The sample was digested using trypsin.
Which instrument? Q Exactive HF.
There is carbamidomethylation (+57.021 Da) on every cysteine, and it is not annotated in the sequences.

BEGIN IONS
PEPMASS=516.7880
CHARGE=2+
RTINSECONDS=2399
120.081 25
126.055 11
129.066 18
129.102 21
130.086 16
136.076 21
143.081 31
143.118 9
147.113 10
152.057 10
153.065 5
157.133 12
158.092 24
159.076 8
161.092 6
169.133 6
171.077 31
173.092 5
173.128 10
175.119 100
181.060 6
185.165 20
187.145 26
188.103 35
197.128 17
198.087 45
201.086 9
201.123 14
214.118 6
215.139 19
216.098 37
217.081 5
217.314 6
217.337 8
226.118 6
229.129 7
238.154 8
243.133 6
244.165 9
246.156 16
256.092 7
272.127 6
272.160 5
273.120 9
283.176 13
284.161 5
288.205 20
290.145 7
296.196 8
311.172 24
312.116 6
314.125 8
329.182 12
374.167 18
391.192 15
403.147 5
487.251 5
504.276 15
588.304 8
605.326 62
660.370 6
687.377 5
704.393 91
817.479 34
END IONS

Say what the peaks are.
175.119 (y1); 704.393 (y6); 605.326 (y5); 198.087 (b2-H2O); 216.098 (b2); 188.103 (a2); 817.479 (y7); 187.145 (internal-TI-CO); 311.172 (b3-H2O); 158.092 (y1-NH3); 215.139 (internal-TI); 374.167 (y3-NH3); 197.128 (internal-TI-H2O); 504.276 (y4); 391.192 (y3); 201.123 (internal-VT); 329.182 (b3); 173.128 (internal-VT-CO); 273.120 (y2-NH3); 588.304 (y5-NH3); 290.145 (y2); 217.081 (internal-TD); 487.251 (y4-NH3)

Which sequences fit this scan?
NTIVTITDR
Certainty: 99%

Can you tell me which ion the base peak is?
The peak at m/z 175.119 is the ion y1, which here means the last residue (R), charge 1+.

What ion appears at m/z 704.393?
The peak at m/z 704.393 is y6: the last 6 residues (VTITDR), charge 1+.

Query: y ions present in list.
y1, y2, y3, y4, y5, y6 and y7.